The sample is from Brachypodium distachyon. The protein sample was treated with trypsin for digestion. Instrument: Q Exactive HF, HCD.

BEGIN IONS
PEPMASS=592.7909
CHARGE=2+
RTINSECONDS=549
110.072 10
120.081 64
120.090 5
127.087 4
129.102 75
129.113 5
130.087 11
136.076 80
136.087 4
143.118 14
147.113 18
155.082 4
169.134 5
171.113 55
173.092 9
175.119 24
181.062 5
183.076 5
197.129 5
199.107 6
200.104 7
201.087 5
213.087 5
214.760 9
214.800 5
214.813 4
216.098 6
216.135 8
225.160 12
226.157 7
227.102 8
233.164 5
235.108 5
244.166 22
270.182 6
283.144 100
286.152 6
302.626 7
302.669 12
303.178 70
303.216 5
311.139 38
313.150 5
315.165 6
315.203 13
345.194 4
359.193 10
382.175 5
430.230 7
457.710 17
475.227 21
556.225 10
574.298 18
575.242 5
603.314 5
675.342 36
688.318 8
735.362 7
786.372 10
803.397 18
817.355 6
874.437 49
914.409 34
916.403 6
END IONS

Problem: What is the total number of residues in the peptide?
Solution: The peptide has 10 residues.

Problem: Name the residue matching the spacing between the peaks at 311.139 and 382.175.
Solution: It works out to 71.036, which fits alanine (A) (residue mass 71.037).

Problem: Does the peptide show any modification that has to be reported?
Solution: No modification to report.

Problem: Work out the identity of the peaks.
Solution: 175.119 = y1, 303.178 = y2, 475.227 = y4, 574.298 = y5, 675.342 = y6, 803.397 = y7, 874.437 = y8, 311.139 = b2, 382.175 = b3, 286.152 = y2-NH3, 786.372 = y7-NH3, 283.144 = a2, 200.104 = int(AQ), 235.108 = int(YA), 120.081 = F immonium, 129.113 = R immonium, 136.076 = Y immonium

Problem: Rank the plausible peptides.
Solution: FYAQTVGDQR
Assignment confidence: 99%

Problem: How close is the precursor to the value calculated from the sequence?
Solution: Calculation gives m/z 592.7884, hence an error of +4.3 ppm.